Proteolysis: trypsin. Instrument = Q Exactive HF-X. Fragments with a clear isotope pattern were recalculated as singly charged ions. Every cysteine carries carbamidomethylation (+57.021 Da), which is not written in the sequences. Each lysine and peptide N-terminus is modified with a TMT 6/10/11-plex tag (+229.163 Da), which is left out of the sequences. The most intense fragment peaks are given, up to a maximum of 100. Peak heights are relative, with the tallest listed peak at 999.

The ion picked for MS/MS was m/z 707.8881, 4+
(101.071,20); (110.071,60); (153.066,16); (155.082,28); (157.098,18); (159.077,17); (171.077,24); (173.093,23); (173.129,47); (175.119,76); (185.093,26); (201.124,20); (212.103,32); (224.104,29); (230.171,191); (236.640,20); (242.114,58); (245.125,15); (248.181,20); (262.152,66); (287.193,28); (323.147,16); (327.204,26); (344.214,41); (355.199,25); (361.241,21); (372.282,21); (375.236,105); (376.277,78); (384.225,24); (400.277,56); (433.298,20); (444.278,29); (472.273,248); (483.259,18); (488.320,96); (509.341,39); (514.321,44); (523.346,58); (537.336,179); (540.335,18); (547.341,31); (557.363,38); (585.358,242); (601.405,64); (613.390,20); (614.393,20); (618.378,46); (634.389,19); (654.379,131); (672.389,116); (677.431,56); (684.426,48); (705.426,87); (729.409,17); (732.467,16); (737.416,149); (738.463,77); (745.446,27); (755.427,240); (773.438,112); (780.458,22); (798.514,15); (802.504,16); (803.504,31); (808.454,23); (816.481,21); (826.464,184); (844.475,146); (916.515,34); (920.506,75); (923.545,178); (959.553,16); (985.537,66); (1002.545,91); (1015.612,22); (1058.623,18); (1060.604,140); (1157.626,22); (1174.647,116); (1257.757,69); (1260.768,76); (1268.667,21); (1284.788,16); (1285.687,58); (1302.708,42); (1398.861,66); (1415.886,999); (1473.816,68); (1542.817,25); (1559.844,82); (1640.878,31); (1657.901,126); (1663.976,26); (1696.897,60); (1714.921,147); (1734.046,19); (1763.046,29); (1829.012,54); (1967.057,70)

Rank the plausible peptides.
* NQLSTAASLGPSGLQNHGQHLILSR - confident, 99%

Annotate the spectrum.
101.07	Q immonium
110.07	H immonium
155.08	int(GP)
157.10	int(PS-CO)
159.08	int(AS)
173.09	int(TA)
173.13	int(LS-CO)
175.12	y1
185.09	int(PS)
201.12	int(LS)
224.10	int(GPS-H2O)
230.17	tag ion
242.11	int(GPS)
245.13	y2-NH3
262.15	y2
323.15	int(HGQ)
344.21	b1
355.20	int(SLGP)
375.24	y3
444.28	a2
472.27	b2
483.26	int(PSGLQ)
488.32	y4
557.36	a3
585.36	b3
601.41	y5
654.38	b4-H2O
672.39	b4
738.46	y6
745.45	a5
755.43	b5-H2O
773.44	b5
816.48	a6
826.46	b6-H2O
844.48	b6
923.55	y8
1002.55	b8
1060.60	y9
1157.63	y10-NH3
1174.65	y10
1285.69	y11-NH3
1302.71	y11
1542.82	y14-NH3
1559.84	y14
1696.90	y16-NH3
1967.06	y19-H2O